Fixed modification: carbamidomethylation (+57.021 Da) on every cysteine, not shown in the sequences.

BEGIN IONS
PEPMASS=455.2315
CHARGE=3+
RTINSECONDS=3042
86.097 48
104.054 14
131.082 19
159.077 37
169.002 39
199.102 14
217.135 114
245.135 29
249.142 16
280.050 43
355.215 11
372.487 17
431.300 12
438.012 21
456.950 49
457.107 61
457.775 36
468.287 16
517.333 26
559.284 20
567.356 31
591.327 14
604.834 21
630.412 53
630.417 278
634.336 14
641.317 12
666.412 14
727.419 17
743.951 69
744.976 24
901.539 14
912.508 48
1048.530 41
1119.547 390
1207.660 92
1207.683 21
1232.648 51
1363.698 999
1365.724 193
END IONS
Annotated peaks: y5 = 559.284, y9 = 1048.530, y10 +A = 1119.547, y11 +L = 1232.648, b2 +ML = 245.135, a2 = 217.135, p = 1363.698, immonium L/I = 86.097, immonium M = 104.054
Best match: MLAGFERPTEGR
Confidence: 0.90
Alternative assignments: n/a
Chemical formula: C58H94N18O18S
Calculated monoisotopic mass: 1362.6714 Da
Explained intensity: 56%
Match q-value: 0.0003
Neutral mass: 1362.673 Da

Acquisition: Derived from Pseudomonas fluorescens. The sample: material: cells; medium: BHI broth; time: 24 h growth; extract: whole-cell lysate, tryptic digest. Protein cleavage by trypsin. Data were collected on TripleTOF 6600.